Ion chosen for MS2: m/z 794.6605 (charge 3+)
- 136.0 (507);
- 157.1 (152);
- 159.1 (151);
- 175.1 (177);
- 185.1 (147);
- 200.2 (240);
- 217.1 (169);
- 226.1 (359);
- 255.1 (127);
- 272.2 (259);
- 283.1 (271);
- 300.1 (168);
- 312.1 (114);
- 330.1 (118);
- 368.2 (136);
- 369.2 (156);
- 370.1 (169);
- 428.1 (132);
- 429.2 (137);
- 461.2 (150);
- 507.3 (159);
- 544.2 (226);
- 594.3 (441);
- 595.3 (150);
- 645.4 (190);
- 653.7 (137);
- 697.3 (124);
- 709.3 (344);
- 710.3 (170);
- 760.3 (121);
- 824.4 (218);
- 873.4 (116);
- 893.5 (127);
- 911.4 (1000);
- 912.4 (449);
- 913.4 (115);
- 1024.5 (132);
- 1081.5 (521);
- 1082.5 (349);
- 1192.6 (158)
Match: DTTS[+79.9663]FEDISPQGISDDSSTGSR, probability 0.40 or DTT[+79.9663]SFEDISPQGISDDSSTGSR, probability 0.35 or DTTSFEDIS[+79.9663]PQGISDDSSTGSR, probability 0.20
Protein: Girdin (Ccdc88a, Q5SNZ0); Location: 1559-1580; Organism: Mus musculus
Fragment ions, assuming the first: 175.1 (y1); 507.3 (y5); 594.3 (y6); 709.3 (y7); 824.4 (y8); 911.4 (y9); 1024.5 (y10); 1081.5 (y11); 653.7 (y13^2); 697.3 (y14^2); 217.1 (b2); 157.1 (y1-H2O); 893.5 (y9-H2O); 300.1 (b3-H2O); 595.3 (y6 13C); 710.3 (y7 13C); 912.4 (y9 13C); 1082.5 (y11 13C)

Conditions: The sample comes from Mus musculus. Instrument: Orbitrap Fusion Lumos. The fragment scans are low resolution (about ±0.5 m/z).